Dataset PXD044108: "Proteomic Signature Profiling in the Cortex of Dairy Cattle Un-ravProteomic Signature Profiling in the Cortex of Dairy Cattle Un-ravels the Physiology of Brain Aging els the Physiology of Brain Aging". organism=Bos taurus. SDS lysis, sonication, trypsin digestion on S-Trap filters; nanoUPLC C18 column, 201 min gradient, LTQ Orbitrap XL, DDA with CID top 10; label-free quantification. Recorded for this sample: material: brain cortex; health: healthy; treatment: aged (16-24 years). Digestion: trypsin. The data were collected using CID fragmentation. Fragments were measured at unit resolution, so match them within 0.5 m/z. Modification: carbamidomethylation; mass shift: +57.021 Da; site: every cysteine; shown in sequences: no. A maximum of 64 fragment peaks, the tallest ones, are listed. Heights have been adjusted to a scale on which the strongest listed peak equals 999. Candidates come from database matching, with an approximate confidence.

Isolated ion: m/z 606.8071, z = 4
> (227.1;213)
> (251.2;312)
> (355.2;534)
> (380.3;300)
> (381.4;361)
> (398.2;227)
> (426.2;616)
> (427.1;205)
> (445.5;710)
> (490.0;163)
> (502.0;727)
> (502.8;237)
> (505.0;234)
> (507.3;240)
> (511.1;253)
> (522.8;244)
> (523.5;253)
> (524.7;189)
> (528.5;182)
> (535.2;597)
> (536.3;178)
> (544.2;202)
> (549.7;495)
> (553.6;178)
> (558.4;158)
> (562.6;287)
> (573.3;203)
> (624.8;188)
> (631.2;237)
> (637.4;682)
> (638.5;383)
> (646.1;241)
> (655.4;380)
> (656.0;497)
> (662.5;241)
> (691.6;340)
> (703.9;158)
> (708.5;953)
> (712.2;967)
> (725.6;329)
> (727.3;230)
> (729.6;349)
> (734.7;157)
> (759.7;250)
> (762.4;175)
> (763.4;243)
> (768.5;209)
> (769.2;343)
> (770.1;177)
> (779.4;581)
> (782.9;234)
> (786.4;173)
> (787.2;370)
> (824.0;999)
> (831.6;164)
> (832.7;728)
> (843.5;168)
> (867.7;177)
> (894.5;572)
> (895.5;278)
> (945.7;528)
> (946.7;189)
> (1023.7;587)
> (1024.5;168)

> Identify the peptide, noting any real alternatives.
HLFHPEQLITGKEDAANNYAR
Estimated probability: 0.99
Other candidates: none

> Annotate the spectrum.
251.2 [b2+] | 381.4 [b6++] | 398.2 [b3+] | 445.5 [b7++] | 502.0 [b8++] | 523.5 [y4+] | 535.2 [b4+] | 536.3 [b4+ isotope] | 558.4 [b9++] | 573.3 [b15+++] | 637.4 [y5+] | 655.4 [y12++] | 708.5 [y6+] | 712.2 [y13++] | 725.6 [y19+++] | 727.3 [b19+++] | 762.4 [y7-NH3+] | 763.4 [y20+++] | 768.5 [y14++] | 779.4 [y7+] | 832.7 [y15++] | 894.5 [y8+] | 895.5 [y8+ isotope] | 945.7 [y17++] | 1023.7 [y9+] | 1024.5 [y9+ isotope]

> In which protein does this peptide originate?
Tubulin alpha-8 chain (TUBA8, Q2HJB8), residues 85 to 105.

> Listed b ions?
b2, b3, b4, b6, b7, b8, b9, b15 and b19.

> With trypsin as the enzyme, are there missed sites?
The sequence shows 1: after K12.

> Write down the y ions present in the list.
y4, y5, y6, y7, y8, y9, y12, y13, y14, y15, y17, y19 and y20.